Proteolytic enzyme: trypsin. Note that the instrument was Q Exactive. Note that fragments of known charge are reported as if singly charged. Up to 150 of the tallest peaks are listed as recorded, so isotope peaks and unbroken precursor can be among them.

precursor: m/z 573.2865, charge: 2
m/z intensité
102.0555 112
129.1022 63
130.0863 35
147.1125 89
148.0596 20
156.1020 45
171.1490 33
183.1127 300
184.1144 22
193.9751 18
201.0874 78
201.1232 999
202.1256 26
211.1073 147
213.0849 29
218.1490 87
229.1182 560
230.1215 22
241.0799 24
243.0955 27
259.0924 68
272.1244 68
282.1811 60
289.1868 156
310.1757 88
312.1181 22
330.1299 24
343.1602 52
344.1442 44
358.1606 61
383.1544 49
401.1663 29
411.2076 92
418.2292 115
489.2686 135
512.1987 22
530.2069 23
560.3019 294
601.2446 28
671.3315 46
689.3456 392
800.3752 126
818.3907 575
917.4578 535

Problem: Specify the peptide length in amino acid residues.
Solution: The peptide has 11 residues.

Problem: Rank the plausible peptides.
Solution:
#1 EVVEEAAEAAK	99%

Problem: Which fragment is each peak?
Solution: 147.1125: y1, 218.1490: y2, 289.1868: y3, 418.2292: y4, 489.2686: y5, 560.3019: y6, 689.3456: y7, 818.3907: y8, 917.4578: y9, 229.1182: b2, 129.1022: y1-H2O, 130.0863: y1-NH3, 671.3315: y7-H2O, 800.3752: y8-H2O, 211.1073: b2-H2O, 310.1757: b3-H2O, 102.0555: a1, 201.1232: a2, 201.0874: internal EA, 241.0799: internal EE-H2O, 259.0924: internal EE, 272.1244: internal EAA, 312.1181: internal EEA-H2O, 330.1299: internal EEA, 343.1602: internal AAEA, 358.1606: internal VEE, 401.1663: internal EEAA, 202.1256: a2 isotope, 230.1215: b2 isotope

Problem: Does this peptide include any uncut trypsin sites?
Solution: Zero.

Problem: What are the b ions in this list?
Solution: b2.